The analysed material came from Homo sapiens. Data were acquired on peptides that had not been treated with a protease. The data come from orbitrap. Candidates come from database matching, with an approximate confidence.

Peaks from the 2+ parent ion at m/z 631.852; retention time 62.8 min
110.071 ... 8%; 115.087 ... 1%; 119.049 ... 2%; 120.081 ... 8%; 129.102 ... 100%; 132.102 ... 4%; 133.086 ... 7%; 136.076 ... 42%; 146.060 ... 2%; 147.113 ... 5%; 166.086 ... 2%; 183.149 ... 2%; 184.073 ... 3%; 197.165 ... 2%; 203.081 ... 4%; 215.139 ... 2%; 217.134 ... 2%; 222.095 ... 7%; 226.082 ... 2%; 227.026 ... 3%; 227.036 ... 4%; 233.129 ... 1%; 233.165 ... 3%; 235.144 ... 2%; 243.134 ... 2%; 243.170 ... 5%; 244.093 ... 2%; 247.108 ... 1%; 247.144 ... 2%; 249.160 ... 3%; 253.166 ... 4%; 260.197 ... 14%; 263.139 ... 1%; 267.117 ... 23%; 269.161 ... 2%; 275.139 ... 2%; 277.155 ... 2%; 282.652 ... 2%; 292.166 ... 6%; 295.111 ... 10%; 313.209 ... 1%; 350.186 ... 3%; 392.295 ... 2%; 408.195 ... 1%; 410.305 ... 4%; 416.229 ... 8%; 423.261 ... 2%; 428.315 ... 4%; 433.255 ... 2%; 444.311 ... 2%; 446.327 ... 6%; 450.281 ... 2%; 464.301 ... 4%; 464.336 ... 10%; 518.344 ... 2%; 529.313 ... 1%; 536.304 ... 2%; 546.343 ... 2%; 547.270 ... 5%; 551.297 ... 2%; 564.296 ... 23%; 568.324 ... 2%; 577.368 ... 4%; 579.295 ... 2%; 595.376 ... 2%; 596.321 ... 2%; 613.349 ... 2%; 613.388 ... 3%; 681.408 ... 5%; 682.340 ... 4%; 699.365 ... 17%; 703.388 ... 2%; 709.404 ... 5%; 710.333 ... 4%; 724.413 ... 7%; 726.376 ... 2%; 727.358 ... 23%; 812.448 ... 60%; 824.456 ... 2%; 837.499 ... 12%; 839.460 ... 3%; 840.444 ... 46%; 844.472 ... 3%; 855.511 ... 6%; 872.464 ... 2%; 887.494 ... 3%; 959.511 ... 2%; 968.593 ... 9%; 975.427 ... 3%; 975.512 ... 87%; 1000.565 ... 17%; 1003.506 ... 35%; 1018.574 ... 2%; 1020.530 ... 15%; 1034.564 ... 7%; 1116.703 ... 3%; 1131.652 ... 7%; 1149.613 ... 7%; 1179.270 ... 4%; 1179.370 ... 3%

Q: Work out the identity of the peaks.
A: 132.102 y(1); 260.197 y(2); 423.261 y(3); 855.511 y(6); 968.593 y(7); 1131.652 y(8); 295.111 b(2); 408.195 b(3); 564.296 b(4); 282.652 b(4)^2+; 727.358 b(5); 840.444 b(6); 1003.506 b(7); 243.170 y(2)-NH3; 547.270 b(4)-NH3; 710.333 b(5)-NH3; 267.117 a(2); 536.304 a(4); 699.365 a(5); 812.448 a(6); 975.512 a(7); 433.255 internal YIR; 546.343 internal IRYL; 596.321 internal YIRY; 136.076 imm. Y

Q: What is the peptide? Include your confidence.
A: MYIRYLYKL
Assignment confidence: confident

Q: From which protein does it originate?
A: Dedicator of cytokinesis protein 2 (DOCK2, Q92608), residues 1219 to 1227; it is shared, with other genes numbering 1.